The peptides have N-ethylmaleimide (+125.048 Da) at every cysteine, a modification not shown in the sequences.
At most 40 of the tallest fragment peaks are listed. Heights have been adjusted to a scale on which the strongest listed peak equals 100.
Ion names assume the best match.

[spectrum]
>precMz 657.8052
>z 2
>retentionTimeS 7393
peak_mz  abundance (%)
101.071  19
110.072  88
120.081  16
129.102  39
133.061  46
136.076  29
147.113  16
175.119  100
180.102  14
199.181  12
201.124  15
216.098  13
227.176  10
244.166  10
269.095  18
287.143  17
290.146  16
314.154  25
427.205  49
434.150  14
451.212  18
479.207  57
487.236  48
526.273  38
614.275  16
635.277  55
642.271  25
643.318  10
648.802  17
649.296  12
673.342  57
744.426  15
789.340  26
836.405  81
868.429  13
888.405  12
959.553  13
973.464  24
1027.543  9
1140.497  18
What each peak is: y1 +R (175.119), y2 +D (290.146), y3 +H (427.205), y4 +V (526.273), y5 +F (673.342), y6 +Y (836.405), y7 +H (973.464), y7²⁺ (487.236), b3 +CLH (479.207), b4 +Y (642.271), b5 +F (789.340), b6 +V (888.405), b8 +HD (1140.497), a2 (314.154), a3 (451.212), a4 (614.275), precursor-H2O²⁺ (648.802), precursor-NH3²⁺ (649.296), immonium H (110.072), immonium F (120.081), immonium Y (136.076)
Leading candidate: CLHYFVHDR (0.99)
Modifications: only the fixed ones | Chemical formula: C60H83N17O15S | Intensity explained: 68% | Backbone bonds with an ion: 7 of 8 | Protein match: 5'-3' exoribonuclease 2 homolog (Rat1, Q9VM71) | Position in protein: 175-183 | Species: Drosophila melanogaster | Precursor neutral mass: 1313.596 Da | Order taken from the database: C1-L2

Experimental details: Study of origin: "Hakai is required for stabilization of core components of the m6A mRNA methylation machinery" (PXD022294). Species of origin: Drosophila melanogaster. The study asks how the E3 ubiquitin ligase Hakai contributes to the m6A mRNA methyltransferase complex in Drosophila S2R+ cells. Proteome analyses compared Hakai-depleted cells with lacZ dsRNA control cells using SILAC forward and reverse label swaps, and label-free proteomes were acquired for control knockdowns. Experimental condition: strain: S2R+; material: cells; genotype: control knockdown (lacZ dsRNA). For digestion, trypsin was used. For these measurements the instrument was Q Exactive Plus and fragmentation was done by HCD.